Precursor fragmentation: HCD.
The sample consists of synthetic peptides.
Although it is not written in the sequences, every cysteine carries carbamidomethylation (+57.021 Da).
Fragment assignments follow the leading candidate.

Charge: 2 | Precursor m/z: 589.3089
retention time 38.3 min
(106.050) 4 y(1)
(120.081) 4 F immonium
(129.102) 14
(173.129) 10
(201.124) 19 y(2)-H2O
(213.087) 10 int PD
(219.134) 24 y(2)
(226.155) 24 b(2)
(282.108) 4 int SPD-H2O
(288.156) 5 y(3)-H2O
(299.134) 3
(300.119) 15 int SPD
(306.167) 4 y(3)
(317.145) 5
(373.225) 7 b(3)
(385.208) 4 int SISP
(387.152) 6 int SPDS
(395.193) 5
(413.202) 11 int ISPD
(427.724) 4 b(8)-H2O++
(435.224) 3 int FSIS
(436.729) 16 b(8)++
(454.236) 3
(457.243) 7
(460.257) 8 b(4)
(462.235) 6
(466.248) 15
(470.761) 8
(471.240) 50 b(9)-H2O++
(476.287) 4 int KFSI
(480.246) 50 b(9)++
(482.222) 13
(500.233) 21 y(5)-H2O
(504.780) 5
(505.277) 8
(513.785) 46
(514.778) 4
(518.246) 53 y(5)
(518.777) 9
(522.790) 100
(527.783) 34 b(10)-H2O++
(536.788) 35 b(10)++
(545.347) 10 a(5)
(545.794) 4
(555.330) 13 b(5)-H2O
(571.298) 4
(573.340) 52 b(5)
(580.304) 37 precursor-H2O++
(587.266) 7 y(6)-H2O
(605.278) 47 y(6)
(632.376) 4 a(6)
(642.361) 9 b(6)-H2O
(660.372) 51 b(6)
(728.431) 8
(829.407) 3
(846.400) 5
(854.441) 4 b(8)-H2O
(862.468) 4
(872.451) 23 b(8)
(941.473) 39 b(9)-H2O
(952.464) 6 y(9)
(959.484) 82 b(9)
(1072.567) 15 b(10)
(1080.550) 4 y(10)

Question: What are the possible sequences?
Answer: PKFSISPDSLS (firm)

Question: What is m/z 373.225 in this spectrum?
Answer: What appears at m/z 373.225 is b(3), namely the first 3 residues (PKF), charge 1+.

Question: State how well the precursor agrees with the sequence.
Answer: +0.5 ppm, based on a calculated m/z of 589.3086.

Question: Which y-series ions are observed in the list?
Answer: y1, y2, y3, y5, y6, y9 and y10.